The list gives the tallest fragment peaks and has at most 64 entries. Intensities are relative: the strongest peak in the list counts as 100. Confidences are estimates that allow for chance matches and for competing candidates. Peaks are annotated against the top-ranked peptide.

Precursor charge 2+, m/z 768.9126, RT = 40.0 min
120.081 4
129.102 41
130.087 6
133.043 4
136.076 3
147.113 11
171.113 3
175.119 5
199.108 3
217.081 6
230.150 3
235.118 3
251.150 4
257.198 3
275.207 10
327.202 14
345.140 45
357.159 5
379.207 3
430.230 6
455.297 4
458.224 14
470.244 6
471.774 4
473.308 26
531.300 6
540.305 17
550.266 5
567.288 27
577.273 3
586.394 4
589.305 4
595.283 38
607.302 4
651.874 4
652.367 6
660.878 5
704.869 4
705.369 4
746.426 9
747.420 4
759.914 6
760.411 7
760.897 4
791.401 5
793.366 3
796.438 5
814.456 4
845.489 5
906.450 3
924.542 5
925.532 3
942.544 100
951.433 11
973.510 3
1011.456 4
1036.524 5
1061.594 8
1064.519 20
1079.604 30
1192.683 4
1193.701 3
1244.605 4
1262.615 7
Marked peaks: 129.102 [y1-18], 130.087 [y1-17], 133.043 [immonium C(cam)], 147.113 [y1], 171.113 [internal PT-28], 199.108 [internal PT], 217.081 [b2], 230.150 [internal TK], 235.118 [internal HP], 251.150 [internal IH], 257.198 [y2-18], 275.207 [y2], 327.202 [internal PTK], 345.140 [b3], 357.159 [internal PVC[+57.0215]], 379.207 [internal QIH], 430.230 [a4], 455.297 [y4-18], 458.224 [b4], 470.244 [internal PVC[+57.0215]L], 471.774 [y8^2+], 473.308 [y4], 531.300 [y9-18^2+], 540.305 [y9^2+], 567.288 [a5], 577.273 [b5-18], 586.394 [y5], 595.283 [b5], 651.874 [y11-18^2+], 652.367 [y11-17^2+], 660.878 [y11^2+], 746.426 [y6], 759.914 [p-18^2+], 760.411 [p-18^2+ isotope], 791.401 [b7], 845.489 [y7], 924.542 [y8-18], 942.544 [y8], 951.433 [b8], 1036.524 [a9], 1061.594 [y9-18], 1064.519 [b9], 1079.604 [y9], 1192.683 [y10], 1244.605 [b11-18], 1262.615 [b11]
Possible peptides:
1. TDQIHPVC[+57.0215]LPTKK (prob. 0.99)
PTMs: carbamidomethylation on C8 | Elemental formula: C67H113N19O20S | Precursor mass error: -1.5 ppm | Explained intensity: 89% | Bonds covered: 10 of 12 | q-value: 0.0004 | From protein: Prothrombin (f2, A0A8C4GZK5) | Location: 469-481 | Neutral mass: 1535.811 Da

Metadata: The biological source of the sample is Dicentrarchus labrax. The sample: material: blood serum. Protease used: trypsin. MS instrument: Orbitrap Exploris 480.